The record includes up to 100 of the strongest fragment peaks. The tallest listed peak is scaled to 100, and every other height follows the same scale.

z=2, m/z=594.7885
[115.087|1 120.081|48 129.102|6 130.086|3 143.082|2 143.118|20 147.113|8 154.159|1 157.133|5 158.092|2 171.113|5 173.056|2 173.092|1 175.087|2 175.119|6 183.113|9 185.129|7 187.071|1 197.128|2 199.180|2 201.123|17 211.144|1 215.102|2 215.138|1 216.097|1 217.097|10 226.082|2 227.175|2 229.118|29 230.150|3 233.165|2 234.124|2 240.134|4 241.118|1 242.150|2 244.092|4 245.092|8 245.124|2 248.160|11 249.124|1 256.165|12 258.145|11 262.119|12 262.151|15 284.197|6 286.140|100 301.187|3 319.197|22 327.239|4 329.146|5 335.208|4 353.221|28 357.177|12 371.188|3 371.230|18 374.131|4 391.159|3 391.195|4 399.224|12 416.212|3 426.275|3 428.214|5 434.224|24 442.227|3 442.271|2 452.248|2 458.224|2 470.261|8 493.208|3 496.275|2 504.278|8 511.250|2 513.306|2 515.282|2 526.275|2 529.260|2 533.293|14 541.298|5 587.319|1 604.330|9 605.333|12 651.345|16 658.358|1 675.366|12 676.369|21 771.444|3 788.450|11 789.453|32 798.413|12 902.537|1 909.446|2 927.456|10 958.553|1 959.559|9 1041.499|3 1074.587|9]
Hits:
1) FNEFFIESR - 99%
Modified residues: none | Formula: C56H77N13O16 | Bonds covered: 8 of 8 | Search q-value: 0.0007 | Residues whose order the peaks leave open: none
Peak labels: 120.081 [immonium F] | 651.345 [y5] | 262.151 [y2] | 798.413 [y6] | 262.119 [b2] | 927.456 [y7] | 504.278 [y4] | 245.092 [b2-NH3] | 175.119 [y1] | 374.131 [b3-NH3] | 391.195 [y3] | 391.159 [b3] | 1041.499 [y8] | 909.446 [y7-H2O] | 245.124 [y2-NH3] | 234.124 [a2] | 158.092 [y1-NH3]

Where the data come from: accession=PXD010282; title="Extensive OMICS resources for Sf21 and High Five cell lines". Species in the dataset: Spodoptera frugiperda and Trichoplusia ni. Recorded for this sample: strain: Sf21; material: cells; extract: tryptic peptides, high pH reversed-phase prefractionated; method: MaxQuant Andromeda peak list, HCD FTMS. The proteins had been digested by trypsin. Peaks come from MaxQuant's processed lists, in which most multiply charged fragments are given as 1+.